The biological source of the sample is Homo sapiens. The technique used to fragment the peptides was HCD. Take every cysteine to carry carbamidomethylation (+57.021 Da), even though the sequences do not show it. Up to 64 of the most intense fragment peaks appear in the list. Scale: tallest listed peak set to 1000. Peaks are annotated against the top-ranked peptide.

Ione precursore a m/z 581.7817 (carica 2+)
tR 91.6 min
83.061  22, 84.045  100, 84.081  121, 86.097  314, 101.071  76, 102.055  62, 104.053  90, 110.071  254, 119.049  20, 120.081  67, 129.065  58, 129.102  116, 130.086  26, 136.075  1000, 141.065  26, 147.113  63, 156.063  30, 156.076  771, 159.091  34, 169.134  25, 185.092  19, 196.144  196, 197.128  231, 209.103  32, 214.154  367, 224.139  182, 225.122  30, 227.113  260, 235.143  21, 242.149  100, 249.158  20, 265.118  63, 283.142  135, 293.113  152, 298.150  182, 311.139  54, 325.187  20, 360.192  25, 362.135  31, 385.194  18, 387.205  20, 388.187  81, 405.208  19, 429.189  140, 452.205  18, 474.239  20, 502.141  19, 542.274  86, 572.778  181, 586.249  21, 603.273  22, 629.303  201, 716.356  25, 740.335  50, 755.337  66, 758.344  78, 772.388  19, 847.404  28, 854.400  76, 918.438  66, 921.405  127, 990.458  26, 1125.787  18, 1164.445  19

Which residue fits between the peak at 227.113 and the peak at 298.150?
Spacing 71.037 -> alanine (A), residue mass 71.037.

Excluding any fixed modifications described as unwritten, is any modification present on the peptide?
No modifications to list.

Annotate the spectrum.
156.08 y(1), 227.11 y(2), 298.15 y(3), 429.19 y(4), 542.27 y(5), 629.30 y(6), 758.34 y(7), 921.41 y(8), 242.15 b(2), 405.21 b(3), 209.10 y(2)-H2O, 740.34 y(7)-H2O, 452.21 y(8)-H2O^2+, 224.14 b(2)-H2O, 225.12 b(2)-NH3, 387.21 b(3)-H2O, 388.19 b(3)-NH3, 603.27 b(5)-H2O, 716.36 b(6)-H2O, 847.40 b(7)-H2O, 918.44 b(8)-H2O, 990.46 b(9)-NH3, 101.07 a(1), 214.15 a(2), 572.78 precursor-H2O^2+, 265.12 YE-CO internal, 293.11 YE internal, 84.05 imm E-H2O, 86.10 imm L/I, 102.06 imm E, 104.05 imm M, 110.07 imm H, 136.08 imm Y

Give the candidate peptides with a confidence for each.
* QLYESLMAAH - 99%

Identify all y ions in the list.
y1, y2, y3, y4, y5, y6, y7 and y8.

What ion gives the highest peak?
m/z 136.075: imm Y, the immonium ion of tyrosine.

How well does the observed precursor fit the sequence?
Against the calculated m/z of 581.7817, the error is 0.0 ppm.